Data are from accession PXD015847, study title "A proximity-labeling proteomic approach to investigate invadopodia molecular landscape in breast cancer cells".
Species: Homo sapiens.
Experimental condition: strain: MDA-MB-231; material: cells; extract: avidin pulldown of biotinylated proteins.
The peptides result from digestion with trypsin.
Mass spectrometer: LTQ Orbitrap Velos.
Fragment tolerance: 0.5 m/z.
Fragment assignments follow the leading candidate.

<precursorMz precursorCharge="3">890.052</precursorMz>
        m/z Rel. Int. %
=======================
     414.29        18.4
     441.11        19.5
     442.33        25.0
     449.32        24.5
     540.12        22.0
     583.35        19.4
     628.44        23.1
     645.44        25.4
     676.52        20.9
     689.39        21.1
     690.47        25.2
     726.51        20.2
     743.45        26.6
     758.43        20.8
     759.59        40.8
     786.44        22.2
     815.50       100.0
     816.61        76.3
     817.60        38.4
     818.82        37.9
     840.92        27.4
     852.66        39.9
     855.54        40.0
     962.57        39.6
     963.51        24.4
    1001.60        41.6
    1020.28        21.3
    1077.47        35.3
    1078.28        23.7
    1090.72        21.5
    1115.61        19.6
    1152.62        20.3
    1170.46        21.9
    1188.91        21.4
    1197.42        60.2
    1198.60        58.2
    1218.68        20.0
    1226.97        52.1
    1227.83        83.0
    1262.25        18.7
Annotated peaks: 758.43 -> y7, 815.50 -> y8 +G, 1001.60 -> y9 +W, 1115.61 -> y10 +N, 645.44 -> y12^2 +SS, 759.59 -> y14^2 +NN, 962.57 -> y17^2 +YKN(deam), 1020.28 -> y18^2 +D, 1077.47 -> y19^2 +N, 1170.46 -> y20^2 +W, 1226.97 -> y22^2 +GG, 690.47 -> b12^2, 1197.42 -> b22^2
Peptide call: NTGGWNDYKN(deam)NNSSNWGGGRPDEK 0.35; NTGGWNDYKNNN(deam)SSNWGGGRPDEK 0.30; NTGGWNDYKNN(deam)NSSNWGGGRPDEK 0.15; NTGGWNDYKNNNSSN(deam)WGGGRPDEK 0.05
The peaks do not settle the modification site.
Protein's organism: Homo sapiens; Precursor neutral mass: 2667.134 Da